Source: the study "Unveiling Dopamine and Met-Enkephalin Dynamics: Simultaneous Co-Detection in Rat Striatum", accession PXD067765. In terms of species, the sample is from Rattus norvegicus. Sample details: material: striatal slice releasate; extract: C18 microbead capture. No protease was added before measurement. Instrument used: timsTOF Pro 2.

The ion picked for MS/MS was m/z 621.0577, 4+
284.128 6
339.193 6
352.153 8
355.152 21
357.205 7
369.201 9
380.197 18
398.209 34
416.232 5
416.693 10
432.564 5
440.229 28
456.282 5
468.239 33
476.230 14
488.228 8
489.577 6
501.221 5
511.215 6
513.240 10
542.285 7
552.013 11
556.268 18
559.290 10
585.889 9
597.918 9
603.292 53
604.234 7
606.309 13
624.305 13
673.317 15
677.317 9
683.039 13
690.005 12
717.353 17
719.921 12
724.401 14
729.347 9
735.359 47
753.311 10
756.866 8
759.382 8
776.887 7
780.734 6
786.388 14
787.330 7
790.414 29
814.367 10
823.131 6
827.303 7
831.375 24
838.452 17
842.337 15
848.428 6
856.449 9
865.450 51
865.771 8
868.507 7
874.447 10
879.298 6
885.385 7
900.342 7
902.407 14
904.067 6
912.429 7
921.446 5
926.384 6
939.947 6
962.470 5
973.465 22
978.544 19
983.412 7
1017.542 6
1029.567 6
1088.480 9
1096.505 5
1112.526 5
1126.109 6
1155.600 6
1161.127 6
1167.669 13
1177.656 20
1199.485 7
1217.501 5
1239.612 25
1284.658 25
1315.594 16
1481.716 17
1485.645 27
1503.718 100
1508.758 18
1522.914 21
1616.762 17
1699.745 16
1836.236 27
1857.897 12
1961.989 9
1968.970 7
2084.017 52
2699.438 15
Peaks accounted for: y14 = 1503.72; y5 = 603.29; y19 = 2084.02; b7 = 865.45; b6-NH3 = 735.36; b3 = 398.21; internal-PEQL = 468.24; b14^2+ = 790.41; y4 = 440.23; y14-H2O = 1485.65; y7 = 831.38; y9 = 973.47; internal-PEQ = 355.15; b8 = 978.54; b13 = 1508.76; b3-H2O = 380.20; y6 = 717.35; y15 = 1616.76; y12^2+ = 673.32; y8 = 902.41; b5-H2O = 606.31; b5 = 624.31; y17 = 1857.90; y7-NH3 = 814.37; b16-NH3^2+ = 874.45; y3 = 369.20; y16-H2O^2+ = 856.45; y10 = 1088.48; y8-NH3 = 885.39; y11-H2O = 1199.49; y18-H2O = 1968.97; b17^2+ = 939.95; b7-NH3 = 848.43; b20-H2O^2+ = 1126.11; y11 = 1217.50; internal-QLIT = 456.28
Putative IDs:
1. LFHPEQLITGKEDAANNYARGH | 0.99
Calculated mass: 2480.2197 Da
Matched intensity: 55%
Bond coverage: 14 of 21
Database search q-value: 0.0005
Observed mass: 2480.202 Da